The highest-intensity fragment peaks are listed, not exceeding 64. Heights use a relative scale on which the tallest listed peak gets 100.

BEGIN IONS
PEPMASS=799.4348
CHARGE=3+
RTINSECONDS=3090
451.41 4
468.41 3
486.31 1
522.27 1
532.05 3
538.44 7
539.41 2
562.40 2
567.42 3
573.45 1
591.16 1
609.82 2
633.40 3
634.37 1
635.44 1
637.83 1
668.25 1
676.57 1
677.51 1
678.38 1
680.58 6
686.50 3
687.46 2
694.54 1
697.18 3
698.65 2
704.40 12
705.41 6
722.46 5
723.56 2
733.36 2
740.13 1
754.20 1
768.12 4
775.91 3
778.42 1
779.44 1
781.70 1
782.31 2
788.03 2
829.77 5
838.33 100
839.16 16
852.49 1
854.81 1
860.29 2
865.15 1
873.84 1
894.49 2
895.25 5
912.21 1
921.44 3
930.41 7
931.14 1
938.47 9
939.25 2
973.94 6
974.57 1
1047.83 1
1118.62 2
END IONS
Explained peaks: 538.44 y2+ +SK[+304.2071] | 532.05 y7++ | 697.18 y10++ +SSR | 838.33 y13++ +PAN | 938.47 y15++ +SI | 722.46 b7+ | 704.40 b7-H2O+ | 539.41 y2+ 13C | 705.41 b7-H2O+ 13C | 723.56 b7+ 13C
Interpretation: SSEFASIPANSSRPLSNISK[+304.2071]
Est. probability: 99%
Mods: a TMTpro tag on K20
Molecular formula: C97[13C]7H171N27[15N]2O35
Monoisotopic mass: 2395.2668 Da
Backbone bonds with an ion: 5 of 19
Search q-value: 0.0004

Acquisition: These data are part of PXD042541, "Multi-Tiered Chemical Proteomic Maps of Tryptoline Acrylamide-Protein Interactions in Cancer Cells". Sampled organism(s): Homo sapiens. The sample: strain: Ramos; material: cells. For digestion, trypsin was used. The peptide ions were fragmented by CID. Fragment m/z values are accurate only to about 0.5.